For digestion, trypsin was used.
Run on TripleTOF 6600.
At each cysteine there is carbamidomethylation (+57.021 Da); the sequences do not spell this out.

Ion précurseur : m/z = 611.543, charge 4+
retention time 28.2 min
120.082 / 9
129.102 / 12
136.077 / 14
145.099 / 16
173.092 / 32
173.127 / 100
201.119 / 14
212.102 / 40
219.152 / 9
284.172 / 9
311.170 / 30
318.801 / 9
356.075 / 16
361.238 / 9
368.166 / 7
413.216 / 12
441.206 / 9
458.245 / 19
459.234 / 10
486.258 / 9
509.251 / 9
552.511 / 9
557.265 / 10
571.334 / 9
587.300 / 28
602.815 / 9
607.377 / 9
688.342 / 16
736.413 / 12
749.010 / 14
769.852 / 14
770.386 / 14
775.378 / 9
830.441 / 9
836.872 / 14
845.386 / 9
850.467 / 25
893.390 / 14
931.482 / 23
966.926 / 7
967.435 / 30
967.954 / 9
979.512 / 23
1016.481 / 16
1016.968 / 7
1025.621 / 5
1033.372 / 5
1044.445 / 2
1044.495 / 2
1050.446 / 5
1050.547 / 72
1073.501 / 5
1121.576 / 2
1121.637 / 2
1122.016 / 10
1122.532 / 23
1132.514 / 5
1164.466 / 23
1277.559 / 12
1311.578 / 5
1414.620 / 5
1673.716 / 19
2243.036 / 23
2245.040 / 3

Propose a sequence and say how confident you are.
* TVPNVFISGNHIGGCDSTTAMHK (99%)

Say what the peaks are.
a2 = 173.127, int VPN = 311.170, y5 = 587.300, y21 = 2243.036, y11 = 1164.466, y6 = 688.342, y19^2+ = 1016.481, y16^2+ = 836.872, y17^2+ = 893.390, y12 = 1277.559, y1-H2O = 129.102, y21^2+ = 1122.016, imm(F) = 120.082, y2 = 284.172, y4 = 486.258, y7 = 775.378, y18^2+ = 966.926, y9 = 1050.446, y20^2+ = 1073.501, y13 = 1414.620

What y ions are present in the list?
y2, y4, y5, y6, y7, y9, y11, y12, y13, y16, y17, y18, y19, y20 and y21.

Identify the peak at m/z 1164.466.
m/z 1164.466, ion y11, the last 11 residues (GGCDSTTAMHK), charge 1+.

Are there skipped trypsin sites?
It has none.

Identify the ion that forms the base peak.
Peak at m/z 173.127, assigned a2: the first 2 residues (TV), charge 1+, minus CO.